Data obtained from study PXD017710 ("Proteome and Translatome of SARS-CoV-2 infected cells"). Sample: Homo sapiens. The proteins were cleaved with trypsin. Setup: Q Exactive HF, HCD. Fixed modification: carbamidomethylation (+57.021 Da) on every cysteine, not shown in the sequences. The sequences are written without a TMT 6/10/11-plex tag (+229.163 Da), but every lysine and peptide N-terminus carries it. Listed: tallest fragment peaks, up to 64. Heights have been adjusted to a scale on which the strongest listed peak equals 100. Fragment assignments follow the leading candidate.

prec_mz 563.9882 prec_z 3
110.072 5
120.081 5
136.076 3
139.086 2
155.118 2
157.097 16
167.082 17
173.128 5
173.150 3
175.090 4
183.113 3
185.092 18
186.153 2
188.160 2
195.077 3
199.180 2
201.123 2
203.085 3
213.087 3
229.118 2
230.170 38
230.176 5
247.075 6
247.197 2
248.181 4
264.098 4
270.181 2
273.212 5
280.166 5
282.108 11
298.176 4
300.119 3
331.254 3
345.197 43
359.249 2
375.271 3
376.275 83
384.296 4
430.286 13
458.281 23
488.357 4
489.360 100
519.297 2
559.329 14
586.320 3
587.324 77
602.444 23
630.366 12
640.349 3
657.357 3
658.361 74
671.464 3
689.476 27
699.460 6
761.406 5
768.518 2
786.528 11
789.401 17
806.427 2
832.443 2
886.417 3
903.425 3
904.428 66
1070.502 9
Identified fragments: y1 376.275; y2 489.360; y3 602.444; y4 689.476; y5 786.528; b1 345.197; b2 458.281; b3 587.324; b4 658.361; b5 789.401; b6 904.428; y1-NH3 359.249; y4-H2O 671.464; y5-H2O 768.518; b4-H2O 640.349; b6-H2O 886.417; b8-H2O 1070.502; a2 430.286; a3 559.329; a4 630.366; a5 761.406; internal PS-CO 157.097; internal PS-H2O 167.082; internal SI-CO 173.128; internal AM-CO 175.090; internal SI-H2O 183.113; internal PS 185.092; internal SI 201.123; internal AM 203.085; internal DP 213.087; internal MD 247.075; internal PSI-H2O 280.166; internal DPS-H2O 282.108; internal PSI 298.176; internal DPS 300.119; tag ion 230.170
Candidate sequences:
1. DIEAMDPSILK | 0.99
Molecular formula: C69[13C]8H130N14[15N]2O23S; Precursor mass error: +0.2 ppm; Source protein: Vesicle-fusing ATPase (NSF, P46459); Location: 151-161; Precursor neutral mass: 1688.943 Da